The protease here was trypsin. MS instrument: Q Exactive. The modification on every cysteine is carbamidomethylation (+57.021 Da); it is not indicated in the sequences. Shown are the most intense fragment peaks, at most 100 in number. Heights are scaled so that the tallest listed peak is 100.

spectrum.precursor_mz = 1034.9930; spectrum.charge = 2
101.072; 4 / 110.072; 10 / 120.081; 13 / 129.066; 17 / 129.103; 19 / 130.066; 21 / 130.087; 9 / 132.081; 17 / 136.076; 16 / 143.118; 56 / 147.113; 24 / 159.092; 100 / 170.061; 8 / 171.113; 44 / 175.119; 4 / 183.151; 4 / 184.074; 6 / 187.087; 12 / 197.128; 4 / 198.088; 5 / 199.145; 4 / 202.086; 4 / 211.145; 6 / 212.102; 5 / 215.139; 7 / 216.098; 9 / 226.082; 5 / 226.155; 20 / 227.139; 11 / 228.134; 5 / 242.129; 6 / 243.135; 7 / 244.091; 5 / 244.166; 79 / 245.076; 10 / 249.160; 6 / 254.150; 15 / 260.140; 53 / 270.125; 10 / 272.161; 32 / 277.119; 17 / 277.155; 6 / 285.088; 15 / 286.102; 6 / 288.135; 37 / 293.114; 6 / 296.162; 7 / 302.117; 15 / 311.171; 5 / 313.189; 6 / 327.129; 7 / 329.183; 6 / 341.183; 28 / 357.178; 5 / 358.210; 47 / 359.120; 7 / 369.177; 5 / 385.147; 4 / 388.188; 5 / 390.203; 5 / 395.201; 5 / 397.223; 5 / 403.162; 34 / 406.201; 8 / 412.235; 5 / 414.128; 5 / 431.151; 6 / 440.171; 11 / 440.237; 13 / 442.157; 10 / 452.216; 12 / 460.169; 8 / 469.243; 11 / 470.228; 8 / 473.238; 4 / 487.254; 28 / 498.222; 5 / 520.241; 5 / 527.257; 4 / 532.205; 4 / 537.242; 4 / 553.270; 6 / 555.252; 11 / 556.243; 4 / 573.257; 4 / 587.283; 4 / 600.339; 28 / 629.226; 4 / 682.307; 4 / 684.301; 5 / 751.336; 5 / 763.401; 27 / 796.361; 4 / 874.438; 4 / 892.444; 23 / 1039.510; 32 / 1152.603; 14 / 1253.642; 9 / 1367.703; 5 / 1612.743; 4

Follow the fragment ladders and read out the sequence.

Converting the precursor at m/z 1034.9930 (2+) to neutral mass gives 2067.971 Da.

The y ladder begins at 19.018 (water plus a proton) and is read from the C-terminus:
y1 147.113: +128.095 = K
y2 244.166: +97.053 = P
y3 358.210: +114.044 = N
y4 487.254: +129.044 = E
y5 600.339: +113.085 = L/I
y6 763.401: +163.062 = Y
y7 892.444: +129.043 = E
y8 1039.510: +147.066 = F
y9 1152.603: +113.093 = L/I
y10 1253.642: +101.039 = T
y11 1367.703: +114.061 = N
Spacing between the final y ion and MH+: 701.28 = an unassigned stretch

b fragments, read from the N-terminus, starting with one proton (1.007):
b2 171.113: +170.106 = possibly A + V, or G + L/I
b3 272.161: +101.048 = T

Between the cleavages of b 272.161 and y 1367.703, by the precursor mass: 430.12 = an unassigned stretch

That gives <170.106>T<430.12>NTLFEYLENPK; these steps do not settle the rest. Leu and Ile weigh the same, so both are written L.

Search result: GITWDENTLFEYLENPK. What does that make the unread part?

170.106 = GI (calculated 170.106)
430.12 = WDE (calculated 430.149)
Calculated mass 2067.979 Da; observed 2067.971 Da.

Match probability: 99%
Ion assignments: 147.113 [y1] | 244.166 [y2] | 358.210 [y3] | 487.254 [y4] | 600.339 [y5] | 763.401 [y6] | 892.444 [y7] | 1039.510 [y8] | 1152.603 [y9] | 1253.642 [y10] | 1367.703 [y11] | 171.113 [b2] | 272.161 [b3] | 129.103 [y1-H2O] | 130.087 [y1-NH3] | 226.155 [y2-H2O] | 227.139 [y2-NH3] | 341.183 [y3-NH3] | 469.243 [y4-H2O] | 470.228 [y4-NH3] | 874.438 [y7-H2O] | 254.150 [b3-H2O] | 555.252 [b5-H2O] | 684.301 [b6-H2O] | 143.118 [a2] | 197.128 [int IT-H2O] | 198.088 [int NT-H2O] | 212.102 [int NP] | 215.139 [int IT] | 216.098 [int NT] | 226.082 [int EN-H2O] | 243.135 [int LE] | 244.091 [int EN] | 245.076 [int DE] | 249.160 [int YL-CO] | 260.140 [int TW-CO] | 270.125 [int TW-H2O] | 277.119 [int FE] | 277.155 [int YL] | 288.135 [int TW] | 293.114 [int EY] | 302.117 [int WD] | 311.171 [int NTL-H2O] | 329.183 [int NTL] | 357.178 [int LEN] | 359.120 [int DEN] | 388.188 [int EYL-H2O] | 390.203 [int LFE] | 403.162 [int TWD] | 406.201 [int EYL] | 460.169 [int DENT] | 520.241 [int YLEN] | 532.205 [int TWDE] | 553.270 [int LFEY] | 120.081 [immonium F] | 136.076 [immonium Y] | 159.092 [immonium W]